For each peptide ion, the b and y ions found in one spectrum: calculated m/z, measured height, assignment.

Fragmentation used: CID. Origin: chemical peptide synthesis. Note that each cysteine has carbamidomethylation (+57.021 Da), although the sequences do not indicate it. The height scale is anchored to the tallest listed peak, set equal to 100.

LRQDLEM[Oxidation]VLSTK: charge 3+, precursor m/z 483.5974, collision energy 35
147.113 2 "y(1)"
168.100 1 "y(3)²⁺"
224.642 1 "y(4)²⁺"
248.160 7 "y(2)"
257.143 5 "b(4)²⁺"
270.192 6 "b(2)"
274.176 4 "y(5)²⁺"
313.685 19 "b(5)²⁺"
335.193 63 "y(3)"
347.694 39 "y(6)²⁺"
378.206 59 "b(6)²⁺"
398.251 3 "b(3)"
412.215 23 "y(7)²⁺"
448.277 86 "y(4)"
451.724 100 "b(7)²⁺"
468.757 12 "y(8)²⁺"
501.258 65 "b(8)²⁺"
513.278 22 "b(4)"
547.345 71 "y(5)"
557.800 48 "b(9)²⁺"
601.316 9 "b(10)²⁺"
626.362 33 "b(5)"
651.840 2 "b(11)²⁺"
668.350 4 "y(11)²⁺"
694.380 71 "y(6)"
755.405 28 "b(6)"
823.423 20 "y(7)"
902.440 5 "b(7)"
936.507 1 "y(8)"
1001.508 4 "b(8)"

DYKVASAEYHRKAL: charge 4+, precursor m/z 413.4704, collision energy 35
132.102 1 "y(1)"
163.117 1 "y(4)³⁺"
166.121 1 "y(3)²⁺"
203.139 1 "y(2)"
204.100 1 "b(3)²⁺"
244.171 1 "y(4)²⁺"
253.634 1 "b(4)²⁺"
263.157 1 "y(6)³⁺"
279.098 6 "b(2)"
289.153 8 "b(5)²⁺"
306.171 1 "y(7)³⁺"
312.701 1 "y(5)²⁺"
331.234 1 "y(3)"
332.669 3 "b(6)²⁺"
368.187 2 "b(7)²⁺"
407.193 1 "b(3)"
415.563 1 "y(11)³⁺"
432.709 1 "b(8)²⁺"
440.883 1 "b(11)³⁺"
458.754 100 "y(7)²⁺"
487.335 1 "y(4)"
494.272 44 "y(8)²⁺"
507.260 17 "b(13)³⁺"
512.616 8 "y(13)³⁺"
537.788 66 "y(9)²⁺"
573.307 12 "y(10)²⁺"
577.298 7 "b(5)"
582.770 1 "b(10)²⁺"
622.841 5 "y(11)²⁺"
624.394 1 "y(5)"
664.330 1 "b(6)"
735.367 1 "b(7)"
760.386 1 "b(13)²⁺"
768.420 1 "y(13)²⁺"
787.457 1 "y(6)"
864.410 1 "b(8)"
916.500 1 "y(7)"
987.537 1 "y(8)"

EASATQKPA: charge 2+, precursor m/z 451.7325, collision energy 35
187.108 62 "y(2)"
201.087 7 "b(2)"
272.658 1 "y(5)²⁺"
288.119 2 "b(3)"
308.177 6 "y(6)²⁺"
315.203 36 "y(3)"
351.693 12 "y(7)²⁺"
359.156 4 "b(4)"
387.211 3 "y(8)²⁺"
407.209 10 "b(8)²⁺"
443.261 100 "y(4)"
460.204 1 "b(5)"
544.309 38 "y(5)"
588.262 6 "b(6)"
615.346 6 "y(6)"
702.378 18 "y(7)"
716.357 15 "b(7)"
773.415 1 "y(8)"
813.410 1 "b(8)"

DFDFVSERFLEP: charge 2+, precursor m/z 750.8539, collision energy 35
245.113 4 "y(2)"
263.103 1 "b(2)"
358.197 1 "y(3)"
378.130 1 "b(3)"
498.725 1 "b(8)²⁺"
505.266 2 "y(4)"
525.198 2 "b(4)"
562.293 2 "y(9)²⁺"
572.259 1 "b(9)²⁺"
619.806 8 "y(10)²⁺"
624.266 6 "b(5)"
628.801 14 "b(10)²⁺"
661.367 3 "y(5)"
693.322 100 "b(11)²⁺"
693.340 100 "y(11)²⁺"
711.298 1 "b(6)"
790.409 2 "y(6)"
840.341 2 "b(7)"
877.441 7 "y(7)"
976.510 2 "y(8)"
996.442 4 "b(8)"
1123.578 2 "y(9)"
1143.510 5 "b(9)"
1238.605 3 "y(10)"
1256.595 36 "b(10)"
1385.637 62 "b(11)"
1385.674 62 "y(11)"

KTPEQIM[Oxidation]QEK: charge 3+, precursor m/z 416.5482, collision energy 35
138.581 1 "y(2)²⁺"
147.113 4 "y(1)"
202.611 1 "y(3)²⁺"
228.626 4 "b(4)²⁺"
230.150 11 "b(2)"
276.128 13 "y(4)²⁺"
276.155 13 "y(2)"
292.656 27 "b(5)²⁺"
332.670 21 "y(5)²⁺"
349.198 22 "b(6)²⁺"
396.700 16 "y(6)²⁺"
404.214 17 "y(3)"
422.715 5 "b(7)²⁺"
456.245 17 "b(4)"
461.221 2 "y(7)²⁺"
486.745 5 "b(8)²⁺"
509.747 37 "y(8)²⁺"
551.249 100 "y(4)"
551.266 100 "b(9)²⁺"
560.271 6 "y(9)²⁺"
584.304 38 "b(5)"
664.333 31 "y(5)"
697.388 3 "b(6)"
792.392 1 "y(6)"
844.423 1 "b(7)"
921.435 1 "y(7)"
972.482 1 "b(8)"